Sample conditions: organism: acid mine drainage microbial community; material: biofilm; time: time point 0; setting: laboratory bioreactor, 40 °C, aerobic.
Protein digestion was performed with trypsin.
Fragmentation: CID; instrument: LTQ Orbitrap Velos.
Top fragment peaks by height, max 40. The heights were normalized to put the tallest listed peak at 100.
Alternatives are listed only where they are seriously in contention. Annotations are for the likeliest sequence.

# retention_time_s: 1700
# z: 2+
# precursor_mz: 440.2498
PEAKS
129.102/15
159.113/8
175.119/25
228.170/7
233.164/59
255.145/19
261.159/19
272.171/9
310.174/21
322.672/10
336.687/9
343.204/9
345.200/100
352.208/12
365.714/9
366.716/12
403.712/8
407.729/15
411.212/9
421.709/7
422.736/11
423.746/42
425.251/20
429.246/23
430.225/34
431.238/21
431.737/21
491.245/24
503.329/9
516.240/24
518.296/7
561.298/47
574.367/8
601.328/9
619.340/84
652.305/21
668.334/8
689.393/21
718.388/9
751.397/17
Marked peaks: 491.245 is y4+, 619.340 is y5+ +K, 310.174 is y5++, 366.716 is y6++ +L, 261.159 is b2+ +FL, 518.296 is b4+ +KE, 129.102 is y1-H2O+, 601.328 is y5-H2O+, 233.164 is a2+, 431.737 is prec-NH3++
Candidates, best first: {"FLKEQSK": 0.98}
PTMs: none; Bond coverage: 4 of 6; Order not shown by the fragments: Q5-K7